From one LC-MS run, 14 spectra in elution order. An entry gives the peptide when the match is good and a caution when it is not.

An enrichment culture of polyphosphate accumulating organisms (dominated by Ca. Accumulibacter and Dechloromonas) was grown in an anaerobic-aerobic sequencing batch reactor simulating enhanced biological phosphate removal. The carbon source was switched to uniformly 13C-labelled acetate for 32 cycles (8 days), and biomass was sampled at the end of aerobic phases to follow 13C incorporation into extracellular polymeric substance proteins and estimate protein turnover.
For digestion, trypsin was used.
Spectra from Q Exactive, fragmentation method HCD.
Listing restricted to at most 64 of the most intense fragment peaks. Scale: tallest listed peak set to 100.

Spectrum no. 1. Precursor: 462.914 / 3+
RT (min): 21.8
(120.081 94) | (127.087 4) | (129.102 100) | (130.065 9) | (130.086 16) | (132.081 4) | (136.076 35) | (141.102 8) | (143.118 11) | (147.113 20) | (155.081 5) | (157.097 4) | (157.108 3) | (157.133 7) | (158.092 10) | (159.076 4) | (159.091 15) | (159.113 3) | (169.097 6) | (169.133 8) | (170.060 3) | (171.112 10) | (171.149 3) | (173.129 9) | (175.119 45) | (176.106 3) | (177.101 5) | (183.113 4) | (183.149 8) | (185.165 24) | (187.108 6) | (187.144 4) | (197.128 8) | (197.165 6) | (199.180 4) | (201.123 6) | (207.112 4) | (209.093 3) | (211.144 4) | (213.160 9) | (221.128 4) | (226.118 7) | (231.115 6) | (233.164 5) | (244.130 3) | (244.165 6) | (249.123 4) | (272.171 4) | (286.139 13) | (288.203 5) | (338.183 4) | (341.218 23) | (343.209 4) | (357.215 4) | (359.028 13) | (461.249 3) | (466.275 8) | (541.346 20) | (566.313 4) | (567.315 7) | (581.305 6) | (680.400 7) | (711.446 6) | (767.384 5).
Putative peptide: KIFTEWDKYR at M+1
Match confidence: fairly high, 85%
Also possible: something unlisted (very low, 15%)
Modifications: none; Matched intensity: 32%; Bond coverage: 5 of 9; Measured neutral mass: 1385.720 Da (M+1 peak)
Ions assigned: y_1+ = 175.119, y_2+ = 338.183, y_3+ = 466.275, y_4+ = 581.305, y_5+ = 767.384, y_1-H2O+ = 157.108, y_1-NH3+ = 158.092, immonium F = 120.081, immonium Y = 136.076, immonium W = 159.091

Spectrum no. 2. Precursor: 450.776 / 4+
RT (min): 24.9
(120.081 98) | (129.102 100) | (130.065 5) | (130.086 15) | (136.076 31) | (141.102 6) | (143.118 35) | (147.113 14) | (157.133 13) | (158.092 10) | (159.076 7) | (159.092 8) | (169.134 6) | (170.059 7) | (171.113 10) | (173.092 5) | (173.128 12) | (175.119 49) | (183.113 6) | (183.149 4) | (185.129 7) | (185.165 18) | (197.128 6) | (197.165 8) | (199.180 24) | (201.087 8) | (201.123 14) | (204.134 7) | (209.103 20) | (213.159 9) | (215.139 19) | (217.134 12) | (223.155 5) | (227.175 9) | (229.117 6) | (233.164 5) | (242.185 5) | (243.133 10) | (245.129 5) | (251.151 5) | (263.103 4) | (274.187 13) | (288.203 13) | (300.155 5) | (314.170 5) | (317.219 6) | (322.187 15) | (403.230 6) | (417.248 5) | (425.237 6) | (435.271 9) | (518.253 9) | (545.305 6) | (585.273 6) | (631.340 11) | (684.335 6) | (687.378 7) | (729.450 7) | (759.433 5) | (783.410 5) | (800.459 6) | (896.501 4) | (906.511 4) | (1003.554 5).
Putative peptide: KIEAIIKPFKLDEVR at M+1
Match confidence: high, 99%
Modifications: none; Matched intensity: 28%; Bond coverage: 9 of 14; Measured neutral mass: 1799.075 Da (M+1 peak)
Ions assigned: y_1+ = 175.119, y_2+ = 274.187, y_3+ = 403.230, y_4+ = 518.253, y_5+ = 631.340, y_6+ = 759.433, y_7+ = 906.511, y_8+ = 1003.554, b_2+ = 242.185, y_1-NH3+ = 158.092, b_4-NH3+ = 425.237, int(IEA) = 314.170, immonium F = 120.081

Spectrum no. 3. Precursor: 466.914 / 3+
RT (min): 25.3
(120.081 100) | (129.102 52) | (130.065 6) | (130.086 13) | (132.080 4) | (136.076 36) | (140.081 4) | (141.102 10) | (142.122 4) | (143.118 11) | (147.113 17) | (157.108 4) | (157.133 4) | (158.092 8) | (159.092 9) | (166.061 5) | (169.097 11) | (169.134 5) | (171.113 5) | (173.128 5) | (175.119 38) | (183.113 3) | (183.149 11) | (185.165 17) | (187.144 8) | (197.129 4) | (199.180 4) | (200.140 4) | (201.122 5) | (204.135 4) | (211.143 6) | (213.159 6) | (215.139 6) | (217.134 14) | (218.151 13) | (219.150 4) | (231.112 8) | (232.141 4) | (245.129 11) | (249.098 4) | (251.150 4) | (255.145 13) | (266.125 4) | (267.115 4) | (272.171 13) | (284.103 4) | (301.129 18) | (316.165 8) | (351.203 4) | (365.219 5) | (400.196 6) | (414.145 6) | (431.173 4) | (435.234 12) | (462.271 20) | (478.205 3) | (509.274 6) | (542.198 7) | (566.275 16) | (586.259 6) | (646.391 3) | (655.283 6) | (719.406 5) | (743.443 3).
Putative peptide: M[Oxidation]EHQLPALPFAK at M+1
Match confidence: low, 60%
Also possible: MEH[Oxidation]QLPALPFAK at M+1 (low, 40%)
Measured neutral mass: 1397.720 Da (M+1 peak)
Ions assigned, assuming the first: y_1+ = 147.113, y_2+ = 218.151, y_3+ = 365.219, y_3++ = 183.113, y_4+ = 462.271, y_6+ = 646.391, y_7+ = 743.443, b_3+ = 414.145, b_4+ = 542.198, b_5+ = 655.283, y_1-H2O+ = 129.102, y_1-NH3+ = 130.086, y_2-H2O+ = 200.140, y_2-NH3+ = 201.122, b_4-CH4SO+ = 478.205, int(PFA) = 316.165, immonium F = 120.081

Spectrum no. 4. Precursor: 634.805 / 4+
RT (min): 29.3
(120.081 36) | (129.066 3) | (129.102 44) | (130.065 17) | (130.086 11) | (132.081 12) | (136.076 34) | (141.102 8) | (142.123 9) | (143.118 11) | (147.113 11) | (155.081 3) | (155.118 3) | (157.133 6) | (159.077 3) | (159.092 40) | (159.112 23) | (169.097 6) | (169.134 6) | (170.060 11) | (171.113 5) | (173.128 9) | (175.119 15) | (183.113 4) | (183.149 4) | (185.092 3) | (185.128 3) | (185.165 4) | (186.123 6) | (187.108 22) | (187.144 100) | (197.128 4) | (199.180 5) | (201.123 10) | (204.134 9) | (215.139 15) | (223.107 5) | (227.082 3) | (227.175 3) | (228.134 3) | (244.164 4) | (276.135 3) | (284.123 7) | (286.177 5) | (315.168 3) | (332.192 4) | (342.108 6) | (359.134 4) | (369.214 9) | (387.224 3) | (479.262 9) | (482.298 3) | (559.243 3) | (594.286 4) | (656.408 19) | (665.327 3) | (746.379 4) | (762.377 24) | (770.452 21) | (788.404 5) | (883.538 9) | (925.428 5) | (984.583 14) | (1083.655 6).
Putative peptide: TIWGDPDRYQKSYYPADFQGK at M+1
Match confidence: fairly high, 90%
Modifications: none; Matched intensity: 58%; Bond coverage: 8 of 20; Measured neutral mass: 2535.191 Da (M+1 peak)
Ions assigned: y_1+ = 147.113, y_2+ = 204.134, y_3+ = 332.192, y_4+ = 479.262, y_5+ = 594.286, y_6+ = 665.327, y_7+ = 762.377, b_2+ = 215.139, y_1-H2O+ = 129.102, y_1-NH3+ = 130.086, y_2-H2O+ = 186.123, y_2-NH3+ = 187.108, y_3-NH3+ = 315.168, b_2-H2O+ = 197.128, a_2+ = 187.144, int(PA-CO) = 141.102, int(PA) = 169.097, int(FQ) = 276.135, int(PAD) = 284.123, int(WGD) = 359.134, int(PDRYQK) = 788.404, immonium F = 120.081, immonium Y = 136.076, immonium W = 159.092

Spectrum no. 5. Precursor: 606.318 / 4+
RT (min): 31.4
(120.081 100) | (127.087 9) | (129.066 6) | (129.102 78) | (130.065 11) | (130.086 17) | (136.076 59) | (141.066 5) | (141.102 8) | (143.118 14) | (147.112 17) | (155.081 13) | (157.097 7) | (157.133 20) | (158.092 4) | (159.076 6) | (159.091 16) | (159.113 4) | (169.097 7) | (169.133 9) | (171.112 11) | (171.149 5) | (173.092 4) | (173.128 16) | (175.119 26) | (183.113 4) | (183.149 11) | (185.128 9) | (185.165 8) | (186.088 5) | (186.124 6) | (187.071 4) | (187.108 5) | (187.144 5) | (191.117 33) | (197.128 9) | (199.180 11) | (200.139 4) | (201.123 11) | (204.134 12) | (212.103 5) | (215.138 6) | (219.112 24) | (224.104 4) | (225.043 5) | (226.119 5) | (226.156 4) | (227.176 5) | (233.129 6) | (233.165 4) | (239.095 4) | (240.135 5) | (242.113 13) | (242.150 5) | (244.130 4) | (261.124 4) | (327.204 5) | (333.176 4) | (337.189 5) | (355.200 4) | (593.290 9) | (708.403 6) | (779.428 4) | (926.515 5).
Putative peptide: AFLPGSLVDMRPVKDTTPYEGK at M+1
Match confidence: low, 60%
Also possible: something unlisted (low, 40%)
Measured neutral mass: 2421.243 Da (M+1 peak)
Ions assigned: y_1+ = 147.112, y_2+ = 204.134, y_3+ = 333.176, y_5+ = 593.290, b_2+ = 219.112, y_1-H2O+ = 129.102, y_1-NH3+ = 130.086, y_2-H2O+ = 186.124, y_2-NH3+ = 187.108, a_2+ = 191.117, int(PGS-H2O) = 224.104, int(PGS) = 242.113, immonium F = 120.081, immonium Y = 136.076

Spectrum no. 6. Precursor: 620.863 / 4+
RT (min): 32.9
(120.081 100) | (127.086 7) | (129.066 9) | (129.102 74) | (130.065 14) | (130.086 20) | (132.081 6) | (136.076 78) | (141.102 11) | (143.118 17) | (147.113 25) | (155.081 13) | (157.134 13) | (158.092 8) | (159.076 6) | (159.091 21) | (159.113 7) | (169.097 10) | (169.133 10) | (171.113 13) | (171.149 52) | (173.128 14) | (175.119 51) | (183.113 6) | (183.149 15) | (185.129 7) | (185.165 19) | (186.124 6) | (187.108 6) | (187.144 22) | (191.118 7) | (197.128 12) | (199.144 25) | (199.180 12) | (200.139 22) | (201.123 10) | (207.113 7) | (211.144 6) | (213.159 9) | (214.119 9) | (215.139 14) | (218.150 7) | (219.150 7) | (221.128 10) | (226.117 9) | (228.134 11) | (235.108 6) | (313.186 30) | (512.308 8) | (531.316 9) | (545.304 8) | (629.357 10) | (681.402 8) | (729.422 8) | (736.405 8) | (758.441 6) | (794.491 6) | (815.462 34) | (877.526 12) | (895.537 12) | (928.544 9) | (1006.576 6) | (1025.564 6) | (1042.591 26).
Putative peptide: VIRPGGTLTIVDYAPASRLNPLR at M+1
Match confidence: fairly high, 90%
Modifications: none; Matched intensity: 22%; Bond coverage: 8 of 22; Measured neutral mass: 2479.423 Da (M+1 peak)
Ions assigned: y_1+ = 175.119, y_9++ = 512.308, y_11++ = 629.357, y_13++ = 736.405, b_2+ = 213.159, b_7+ = 681.402, b_8+ = 794.491, b_9+ = 895.537, y_1-NH3+ = 158.092, y_9-NH3+ = 1006.576, b_9-H2O+ = 877.526, a_2+ = 185.165, immonium Y = 136.076

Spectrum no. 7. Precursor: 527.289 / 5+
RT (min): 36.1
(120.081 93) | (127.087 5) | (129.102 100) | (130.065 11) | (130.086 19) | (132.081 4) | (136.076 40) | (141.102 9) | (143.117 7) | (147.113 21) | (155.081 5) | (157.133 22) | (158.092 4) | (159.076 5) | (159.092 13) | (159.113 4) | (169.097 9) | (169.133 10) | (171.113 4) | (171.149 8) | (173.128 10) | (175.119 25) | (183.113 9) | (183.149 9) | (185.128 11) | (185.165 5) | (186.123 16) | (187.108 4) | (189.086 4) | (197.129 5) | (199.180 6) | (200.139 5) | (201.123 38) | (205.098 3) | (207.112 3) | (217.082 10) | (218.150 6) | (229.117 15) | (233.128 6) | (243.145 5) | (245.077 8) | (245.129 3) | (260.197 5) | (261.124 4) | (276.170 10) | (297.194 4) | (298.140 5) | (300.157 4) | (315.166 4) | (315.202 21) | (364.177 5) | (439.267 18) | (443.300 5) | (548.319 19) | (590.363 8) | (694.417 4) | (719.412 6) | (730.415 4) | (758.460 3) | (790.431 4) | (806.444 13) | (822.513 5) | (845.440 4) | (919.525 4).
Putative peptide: GGKPVPYKDLLDEAIDLSEFKPAK at M+2
Match confidence: fairly high, 90%
Modifications: none; Matched intensity: 55%; Bond coverage: 10 of 23; Measured neutral mass: 2631.409 Da (M+2 peak)
Ions assigned: y_1+ = 147.113, y_2+ = 218.150, y_3+ = 315.202, y_4+ = 443.300, y_5+ = 590.363, y_6+ = 719.412, y_7+ = 806.444, y_8+ = 919.525, b_3+ = 243.145, b_5+ = 439.267, y_1-H2O+ = 129.102, y_1-NH3+ = 130.086, y_2-H2O+ = 200.139, y_2-NH3+ = 201.123, y_3-H2O+ = 297.194, b_15-NH3++ = 790.431, int(AID) = 300.157, int(PYKDLL) = 730.415, immonium F = 120.081, immonium Y = 136.076

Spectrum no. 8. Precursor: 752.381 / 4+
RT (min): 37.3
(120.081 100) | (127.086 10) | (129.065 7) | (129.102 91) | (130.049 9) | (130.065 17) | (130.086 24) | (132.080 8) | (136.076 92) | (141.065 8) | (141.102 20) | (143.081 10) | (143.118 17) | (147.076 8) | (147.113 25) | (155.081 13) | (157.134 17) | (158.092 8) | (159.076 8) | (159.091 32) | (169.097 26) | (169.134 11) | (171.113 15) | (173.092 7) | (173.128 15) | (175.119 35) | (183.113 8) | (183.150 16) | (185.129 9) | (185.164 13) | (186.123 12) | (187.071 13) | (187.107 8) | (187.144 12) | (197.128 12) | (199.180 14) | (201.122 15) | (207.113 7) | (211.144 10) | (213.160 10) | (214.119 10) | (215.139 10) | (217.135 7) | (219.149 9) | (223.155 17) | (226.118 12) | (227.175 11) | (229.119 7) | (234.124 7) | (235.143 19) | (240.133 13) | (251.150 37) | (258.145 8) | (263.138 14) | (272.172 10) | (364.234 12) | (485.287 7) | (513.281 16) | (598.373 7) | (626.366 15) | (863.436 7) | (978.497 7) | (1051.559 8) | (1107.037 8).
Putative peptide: YVLHLPAAGEMVLMDRSWYN[Deamidated]RAGVEK
Match confidence: medium, 75%
Also possible: YVLHLPAAGEMVLMDRSWYNRAGVEK at M+1 (very low, 15%)
Measured neutral mass: 3005.495 Da
Ions assigned, assuming the first: y_1+ = 147.113, y_19++ = 1107.037, b_2+ = 263.138, b_4+ = 513.281, b_5+ = 626.366, b_10+ = 1051.559, y_1-H2O+ = 129.102, y_1-NH3+ = 130.086, y_2-H2O+ = 258.145, a_2+ = 235.143, a_4+ = 485.287, a_5+ = 598.373, int(PAA) = 240.133, int(LHL) = 364.234, immonium Y = 136.076, immonium W = 159.091

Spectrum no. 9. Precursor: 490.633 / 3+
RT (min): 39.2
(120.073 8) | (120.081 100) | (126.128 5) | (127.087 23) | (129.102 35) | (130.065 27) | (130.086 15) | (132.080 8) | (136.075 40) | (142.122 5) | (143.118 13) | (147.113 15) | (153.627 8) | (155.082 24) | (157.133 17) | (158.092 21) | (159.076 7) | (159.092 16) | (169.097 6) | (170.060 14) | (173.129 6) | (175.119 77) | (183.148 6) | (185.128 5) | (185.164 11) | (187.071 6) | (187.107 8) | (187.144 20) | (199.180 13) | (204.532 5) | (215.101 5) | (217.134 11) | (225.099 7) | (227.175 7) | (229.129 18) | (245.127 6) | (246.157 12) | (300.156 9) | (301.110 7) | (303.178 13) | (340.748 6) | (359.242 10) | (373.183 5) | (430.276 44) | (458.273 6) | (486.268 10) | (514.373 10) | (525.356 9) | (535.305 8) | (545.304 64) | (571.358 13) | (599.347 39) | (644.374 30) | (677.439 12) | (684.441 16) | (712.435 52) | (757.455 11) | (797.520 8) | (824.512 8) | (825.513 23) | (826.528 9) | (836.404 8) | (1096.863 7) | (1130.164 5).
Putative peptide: SREILLLVDALAR at M+1
Match confidence: high, 99%
Modifications: none; Matched intensity: 44%; Bond coverage: 10 of 12; Measured neutral mass: 1468.877 Da (M+1 peak)
Ions assigned: y_1+ = 175.119, y_2+ = 246.157, y_3+ = 359.242, y_4+ = 430.276, y_5+ = 545.304, y_6+ = 644.374, y_7+ = 757.455, b_3+ = 373.183, b_4+ = 486.268, b_5+ = 599.347, b_6+ = 712.435, b_7+ = 825.513, y_1-NH3+ = 158.092, y_2-NH3+ = 229.129, a_4+ = 458.273, a_5+ = 571.358, a_6+ = 684.441, a_7+ = 797.520, int(DAL) = 300.156

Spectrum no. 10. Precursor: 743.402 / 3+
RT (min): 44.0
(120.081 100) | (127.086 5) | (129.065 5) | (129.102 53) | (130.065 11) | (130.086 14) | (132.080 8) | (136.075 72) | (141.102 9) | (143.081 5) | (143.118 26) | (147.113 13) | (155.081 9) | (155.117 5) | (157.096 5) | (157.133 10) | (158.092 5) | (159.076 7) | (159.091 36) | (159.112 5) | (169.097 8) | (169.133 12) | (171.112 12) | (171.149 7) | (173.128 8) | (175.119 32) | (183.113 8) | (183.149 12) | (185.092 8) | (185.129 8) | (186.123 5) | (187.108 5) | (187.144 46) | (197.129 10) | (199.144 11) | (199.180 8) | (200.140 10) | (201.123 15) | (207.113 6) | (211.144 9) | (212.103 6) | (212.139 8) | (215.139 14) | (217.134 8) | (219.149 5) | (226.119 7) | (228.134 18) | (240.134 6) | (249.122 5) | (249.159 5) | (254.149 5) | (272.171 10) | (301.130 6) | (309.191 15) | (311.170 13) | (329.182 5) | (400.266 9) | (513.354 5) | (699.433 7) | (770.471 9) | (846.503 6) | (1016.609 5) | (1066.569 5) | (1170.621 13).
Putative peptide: TLGGWNITTIGDDIAWIKPR at M+1
Match confidence: fairly high, 90%
Modifications: none; Matched intensity: 29%; Bond coverage: 9 of 19; Measured neutral mass: 2227.184 Da (M+1 peak)
Ions assigned: y_1+ = 175.119, y_2+ = 272.171, y_3+ = 400.266, y_4+ = 513.354, y_5+ = 699.433, y_6+ = 770.471, y_10+ = 1170.621, b_2+ = 215.139, b_4+ = 329.182, y_1-NH3+ = 158.092, b_2-H2O+ = 197.129, b_3-H2O+ = 254.149, b_4-H2O+ = 311.170, a_2+ = 187.144, int(LGG) = 228.134, int(GGW) = 301.130, immonium W = 159.091

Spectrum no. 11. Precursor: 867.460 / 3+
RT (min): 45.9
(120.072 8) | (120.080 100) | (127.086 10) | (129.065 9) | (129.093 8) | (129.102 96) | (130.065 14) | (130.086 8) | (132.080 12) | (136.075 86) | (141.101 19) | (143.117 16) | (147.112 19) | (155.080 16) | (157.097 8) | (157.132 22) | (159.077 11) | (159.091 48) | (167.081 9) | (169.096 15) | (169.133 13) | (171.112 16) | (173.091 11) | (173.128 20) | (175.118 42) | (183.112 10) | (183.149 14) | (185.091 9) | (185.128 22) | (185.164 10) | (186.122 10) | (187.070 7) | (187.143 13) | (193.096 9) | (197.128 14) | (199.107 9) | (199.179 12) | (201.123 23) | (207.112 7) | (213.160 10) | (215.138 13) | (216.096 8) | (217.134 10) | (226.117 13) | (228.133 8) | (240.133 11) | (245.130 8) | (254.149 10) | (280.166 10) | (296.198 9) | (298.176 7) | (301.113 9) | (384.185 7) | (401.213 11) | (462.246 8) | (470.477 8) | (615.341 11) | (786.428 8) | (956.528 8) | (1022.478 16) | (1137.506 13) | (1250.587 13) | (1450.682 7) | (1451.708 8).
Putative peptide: ARLNVMTHLLSLIDYEDLTPER at M+1
Match confidence: fairly high, 90%
Modifications: none; Matched intensity: 20%; Bond coverage: 8 of 21; Measured neutral mass: 2599.358 Da (M+1 peak)
Ions assigned: y_1+ = 175.118, y_3+ = 401.213, y_5+ = 615.341, y_8+ = 1022.478, y_9+ = 1137.506, y_10+ = 1250.587, b_7+ = 786.428, b_8++ = 462.246, y_3-NH3+ = 384.185, immonium Y = 136.075

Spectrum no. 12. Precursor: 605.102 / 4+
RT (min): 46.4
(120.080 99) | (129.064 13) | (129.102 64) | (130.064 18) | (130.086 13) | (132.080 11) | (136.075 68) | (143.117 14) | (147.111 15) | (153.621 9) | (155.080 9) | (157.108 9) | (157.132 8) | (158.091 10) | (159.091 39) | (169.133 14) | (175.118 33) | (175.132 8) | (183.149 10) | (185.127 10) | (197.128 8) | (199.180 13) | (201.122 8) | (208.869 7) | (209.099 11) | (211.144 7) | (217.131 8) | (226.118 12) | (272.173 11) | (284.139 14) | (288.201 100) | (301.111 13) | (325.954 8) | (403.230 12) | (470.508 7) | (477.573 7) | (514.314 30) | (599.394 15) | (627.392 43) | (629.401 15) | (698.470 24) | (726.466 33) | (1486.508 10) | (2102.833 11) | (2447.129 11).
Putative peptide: RPFLIVPPWINKYYILDLR at M+1
Match confidence: medium, 75%
Also possible: RPFLIVPPWIN[Deamidated]KYYILDLR (very low, 15%)
Measured neutral mass: 2416.379 Da (M+1 peak)
Ions assigned, assuming the first: y_1+ = 175.118, y_2+ = 288.201, y_3+ = 403.230, y_5+ = 629.401, b_3++ = 201.122, b_4+ = 514.314, b_5+ = 627.392, b_6+ = 726.466, y_1-H2O+ = 157.108, y_1-NH3+ = 158.091, a_6+ = 698.470, int(VP-CO) = 169.133, int(VP) = 197.128, int(PW) = 284.139, immonium F = 120.080, immonium Y = 136.075, immonium W = 159.091

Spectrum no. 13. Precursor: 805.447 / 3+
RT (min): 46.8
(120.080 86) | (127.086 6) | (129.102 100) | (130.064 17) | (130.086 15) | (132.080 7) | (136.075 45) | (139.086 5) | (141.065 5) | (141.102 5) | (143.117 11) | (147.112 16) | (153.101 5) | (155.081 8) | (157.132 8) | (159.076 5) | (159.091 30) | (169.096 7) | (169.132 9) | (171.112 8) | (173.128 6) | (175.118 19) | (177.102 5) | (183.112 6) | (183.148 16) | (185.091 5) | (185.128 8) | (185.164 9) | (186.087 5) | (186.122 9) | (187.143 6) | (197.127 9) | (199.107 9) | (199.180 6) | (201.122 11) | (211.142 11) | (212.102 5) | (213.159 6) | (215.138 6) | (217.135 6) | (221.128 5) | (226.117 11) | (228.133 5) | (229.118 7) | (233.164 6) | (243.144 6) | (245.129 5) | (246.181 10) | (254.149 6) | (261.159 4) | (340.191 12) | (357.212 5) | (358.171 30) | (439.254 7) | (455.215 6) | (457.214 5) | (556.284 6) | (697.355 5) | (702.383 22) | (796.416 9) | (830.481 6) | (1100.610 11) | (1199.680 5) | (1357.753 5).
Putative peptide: GGKDPLEVFLSAVGNVKPMVEVK at M+1
Match confidence: high, 99%
Modifications: none; Matched intensity: 48%; Bond coverage: 11 of 22; Measured neutral mass: 2413.319 Da (M+1 peak)
Ions assigned: y_1+ = 147.112, y_2+ = 246.181, y_6+ = 702.383, y_7+ = 830.481, y_10+ = 1100.610, y_11+ = 1199.680, y_13+ = 1357.753, b_3+ = 243.144, b_4+ = 358.171, b_7+ = 697.355, b_8+ = 796.416, y_1-H2O+ = 129.102, y_1-NH3+ = 130.086, y_3-H2O+ = 357.212, b_3-NH3+ = 226.117, int(AVG) = 228.133, int(PLEV) = 439.254, int(DPLE) = 455.215, int(PMVE) = 457.214, immonium F = 120.080

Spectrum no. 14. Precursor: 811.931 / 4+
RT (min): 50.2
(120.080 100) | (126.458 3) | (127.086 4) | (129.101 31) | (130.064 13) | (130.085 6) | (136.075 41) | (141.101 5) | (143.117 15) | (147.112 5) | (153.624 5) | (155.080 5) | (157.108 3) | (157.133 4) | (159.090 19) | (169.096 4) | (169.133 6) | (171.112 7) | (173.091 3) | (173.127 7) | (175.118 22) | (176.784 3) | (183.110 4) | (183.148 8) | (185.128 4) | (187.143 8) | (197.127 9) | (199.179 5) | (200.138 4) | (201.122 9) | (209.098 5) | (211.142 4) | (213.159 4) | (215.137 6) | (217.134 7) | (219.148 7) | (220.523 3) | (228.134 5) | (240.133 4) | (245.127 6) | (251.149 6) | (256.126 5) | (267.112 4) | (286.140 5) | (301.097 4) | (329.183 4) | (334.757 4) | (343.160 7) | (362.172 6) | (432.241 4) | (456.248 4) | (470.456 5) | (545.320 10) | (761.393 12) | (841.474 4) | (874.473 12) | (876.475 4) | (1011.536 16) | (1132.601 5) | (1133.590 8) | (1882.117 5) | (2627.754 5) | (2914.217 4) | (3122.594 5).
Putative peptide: GIVKNITDYGAFVDLGGIDGLLHITDLAWR at M+2
Match confidence: fairly high, 85%
Also possible: GIVKN[Deamidated]ITDYGAFVDLGGIDGLLHITDLAWR at M+1 (very low, 5%)
Modifications: none; Matched intensity: 61%; Bond coverage: 9 of 29; Measured neutral mass: 3243.695 Da (M+2 peak)
Ions assigned, assuming the first: y_1+ = 175.118, y_3+ = 432.241, y_4+ = 545.320, y_6+ = 761.393, y_7+ = 874.473, y_8+ = 1011.536, b_2+ = 171.112, b_8+ = 841.474, b_11+ = 1132.601, y_1-H2O+ = 157.108, a_2+ = 143.117, int(LA-CO) = 157.133, int(LA) = 185.128, int(IT-CO) = 187.143, int(IT-H2O) = 197.127, int(NI-CO) = 200.138, int(IV) = 213.159, int(IT) = 215.137, int(NI) = 228.134, int(LH) = 251.149, int(DLG) = 286.140, int(NIT) = 329.183, int(DLGG) = 343.160, int(FVD) = 362.172, immonium F = 120.080, immonium Y = 136.075, immonium W = 159.090